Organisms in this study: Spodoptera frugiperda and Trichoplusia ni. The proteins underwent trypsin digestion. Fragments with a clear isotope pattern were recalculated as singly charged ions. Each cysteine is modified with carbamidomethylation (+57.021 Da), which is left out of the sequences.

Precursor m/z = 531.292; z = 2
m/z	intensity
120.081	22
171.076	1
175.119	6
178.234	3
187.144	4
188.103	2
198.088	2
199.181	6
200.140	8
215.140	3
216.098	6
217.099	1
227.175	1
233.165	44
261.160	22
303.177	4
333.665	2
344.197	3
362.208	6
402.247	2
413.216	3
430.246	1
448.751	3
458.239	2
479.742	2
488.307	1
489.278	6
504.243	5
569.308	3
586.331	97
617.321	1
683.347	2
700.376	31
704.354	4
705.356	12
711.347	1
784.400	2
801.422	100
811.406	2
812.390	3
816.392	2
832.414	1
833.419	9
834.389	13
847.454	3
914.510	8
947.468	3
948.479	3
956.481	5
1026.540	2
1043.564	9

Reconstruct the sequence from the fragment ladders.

Precursor m/z 531.292 at 2+ works out to 1060.569 Da neutral mass.

y ladder (C-terminus first), start = water + proton (19.018):
y1 175.119: +156.101 = R
y2 303.177: +128.058 = Q
y3 402.247: +99.070 = V
y4 489.278: +87.031 = S
y5 586.331: +97.053 = P
y6 700.376: +114.045 = N
y7 801.422: +101.046 = T
y8 914.510: +113.088 = L/I
Delta mass, final y ion to intact peptide (MH+): 147.07 = F

b ions in order from the N-terminus, measured from a proton (1.007):
b2 261.160: +260.153 = a gap (could be F + L/I, in either order)
b3 362.208: +101.048 = T

Peptide matched to the spectrum: FLTNPSVQR, computed mass 1060.567 Da. The ladders do not distinguish L from I.

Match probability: 0.99
Identified fragments: 120.081 -> Imm-F; 175.119 -> y1; 187.144 -> internal LT-CO; 188.103 -> internal TN-CO; 198.088 -> internal TN-H2O; 215.140 -> internal LT; 216.098 -> internal TN; 233.165 -> a2; 261.160 -> b2; 303.177 -> y2; 344.197 -> b3-H2O; 362.208 -> b3; 402.247 -> y3; 448.751 -> y8-H2O++; 458.239 -> b4-H2O; 489.278 -> y4; 569.308 -> y5-NH3; 586.331 -> y5; 683.347 -> y6-NH3; 700.376 -> y6; 784.400 -> y7-NH3; 801.422 -> y7; 914.510 -> y8